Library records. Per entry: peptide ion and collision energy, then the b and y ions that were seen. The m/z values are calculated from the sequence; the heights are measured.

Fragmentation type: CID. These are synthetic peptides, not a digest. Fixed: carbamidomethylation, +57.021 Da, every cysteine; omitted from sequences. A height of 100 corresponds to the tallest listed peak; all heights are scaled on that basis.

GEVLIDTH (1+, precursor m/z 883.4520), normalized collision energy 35
257.124(24) <y2>,
286.140(20) <b3>,
372.151(77) <y3>,
399.224(38) <b4>,
485.235(50) <y4>,
512.308(41) <b5>,
598.320(51) <y5>,
627.335(22) <b6>,
697.388(66) <y6>,
728.383(100) <b7>,
826.430(2) <y7>

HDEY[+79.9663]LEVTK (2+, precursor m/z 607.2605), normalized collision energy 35
248.160(27) <y2>,
253.093(27) <b2>,
313.086(1) <b4++>,
347.229(18) <y3>,
369.628(2) <b5++>,
382.136(6) <b3>,
416.696(1) <y6++>,
434.150(2) <b6++>,
476.271(9) <y4>,
481.218(2) <y7++>,
483.684(2) <b7++>,
534.208(17) <b8++>,
538.731(4) <y8++>,
589.356(100) <y5>,
625.165(9) <b4>,
738.249(11) <b5>,
832.385(16) <y6>,
867.292(49) <b6>,
961.428(40) <y7>,
966.360(61) <b7>,
1067.408(18) <b8>,
1076.455(60) <y8>

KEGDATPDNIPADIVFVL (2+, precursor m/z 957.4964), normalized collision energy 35
378.239(2) <y3>,
430.193(2) <b4>,
477.307(2) <y4>,
501.230(7) <b5>,
602.278(28) <b6>,
705.418(4) <y6>,
719.346(6) <b14++>,
768.881(10) <b15++>,
814.358(3) <b8>,
842.415(44) <b16++>,
873.508(41) <y8>,
891.949(100) <b17++>,
928.401(4) <b9>,
986.592(2) <y9>,
1041.485(66) <b10>,
1209.575(4) <b12>,
1312.715(20) <y12>,
1324.602(4) <b13>,
1413.762(2) <y13>,
1437.686(10) <b14>,
1536.754(17) <b15>,
1683.822(2) <b16>

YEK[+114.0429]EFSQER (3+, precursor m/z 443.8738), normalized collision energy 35
175.119(2) <y1>,
216.614(2) <y3++>,
260.130(8) <y4++>,
268.129(1) <b3++>,
293.113(18) <b2>,
304.162(10) <y2>,
332.650(6) <b4++>,
333.664(16) <y5++>,
398.185(1) <y6++>,
406.185(25) <b5++>,
432.220(36) <y3>,
449.701(8) <b6++>,
513.730(3) <b7++>,
519.252(100) <y4>,
535.251(3) <b3>,
578.251(1) <b8++>,
583.775(4) <y8++>,
664.294(8) <b4>,
666.321(9) <y5>,
811.362(4) <b5>

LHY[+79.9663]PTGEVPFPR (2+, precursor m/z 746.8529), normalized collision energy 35
251.150(19) <b2>,
272.172(4) <y2>,
419.240(1) <y3>,
494.180(63) <b3>,
500.267(1) <y9++>,
516.293(34) <y4>,
615.361(23) <y5>,
621.781(6) <y10++>,
690.311(24) <y11++>,
692.280(2) <b5>,
801.425(4) <y7>,
878.344(14) <b7>,
902.473(2) <y8>,
977.413(26) <b8>,
999.526(100) <y9>,
1074.466(1) <b9>,
1221.534(7) <b10>,
1242.555(42) <y10>,
1318.587(1) <b11>

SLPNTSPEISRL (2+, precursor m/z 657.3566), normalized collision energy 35
557.299(100) <y10++>,
591.809(4) <b11++>,
600.299(4) <b6>,
714.414(6) <y6>,
801.446(2) <y7>,
1113.590(3) <y10>

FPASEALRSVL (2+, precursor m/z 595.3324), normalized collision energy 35
231.170(2) <y2>,
245.128(10) <b2>,
316.166(12) <b3>,
318.202(1) <y3>,
394.237(2) <y7++>,
403.198(4) <b4>,
436.735(9) <b8++>,
437.753(1) <y8++>,
473.272(3) <y9++>,
474.303(18) <y4>,
480.251(26) <b9++>,
521.798(68) <y10++>,
529.785(100) <b10++>,
532.240(9) <b5>,
587.388(14) <y5>,
603.277(1) <b6>,
658.425(24) <y6>,
716.361(3) <b7>,
787.467(17) <y7>,
872.462(10) <b8>,
874.499(30) <y8>,
945.536(35) <y9>,
959.495(10) <b9>,
1042.589(4) <y10>,
1058.563(7) <b10>